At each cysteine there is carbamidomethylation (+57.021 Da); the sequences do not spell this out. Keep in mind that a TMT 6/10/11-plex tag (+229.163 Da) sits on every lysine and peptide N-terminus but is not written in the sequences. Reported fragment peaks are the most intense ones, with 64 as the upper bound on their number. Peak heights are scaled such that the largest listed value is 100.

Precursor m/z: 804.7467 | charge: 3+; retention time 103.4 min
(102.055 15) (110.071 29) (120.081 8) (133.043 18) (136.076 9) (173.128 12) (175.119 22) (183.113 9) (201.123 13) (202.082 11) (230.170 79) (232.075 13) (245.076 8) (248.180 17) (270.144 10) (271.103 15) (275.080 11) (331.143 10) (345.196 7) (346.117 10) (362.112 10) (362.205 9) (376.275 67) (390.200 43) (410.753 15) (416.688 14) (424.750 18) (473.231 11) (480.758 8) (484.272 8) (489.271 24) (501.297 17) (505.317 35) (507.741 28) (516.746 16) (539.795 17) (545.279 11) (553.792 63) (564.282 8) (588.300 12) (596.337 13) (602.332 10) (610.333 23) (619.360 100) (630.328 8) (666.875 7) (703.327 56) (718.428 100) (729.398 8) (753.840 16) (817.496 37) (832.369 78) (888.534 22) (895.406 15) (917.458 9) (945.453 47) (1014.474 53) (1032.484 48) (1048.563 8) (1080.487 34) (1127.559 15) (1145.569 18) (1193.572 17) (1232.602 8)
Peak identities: y1 at 175.119, y7 at 895.406, y9 at 1080.487, y10 at 1193.572, b2 at 501.297, b5++ at 424.750, b6++ at 489.271, b7++ at 553.792, b8++ at 610.333, b9++ at 666.875, b2-NH3 at 484.272, b6-NH3++ at 480.758, b7-NH3++ at 545.279, internal QGC at 346.117, immonium E at 102.055, immonium H at 110.071, immonium F at 120.081, immonium C(cam) at 133.043, cleaved tag at 230.170
Best match: RDPLHEELLGQGCVFQER
Confidence: probable
Modifications: only the fixed ones
Monoisotopic mass: 2411.2219 Da
Precursor error: -1.5 ppm
Intensity explained: 28%
Cleavages seen: 8 of 17
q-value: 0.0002
Protein: Sarcosine dehydrogenase, mitochondrial (Sardh, Q99LB7)

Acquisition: The analysed material came from Mus musculus. Sample conditions: material: primary lung fibroblasts; tmt channels: control, hypoosmotic, hyperosmotic, low temperature, high temperature (duplicates) mixed in one run. Digestion protease: trypsin. Data were collected with HCD fragmentation on Q Exactive.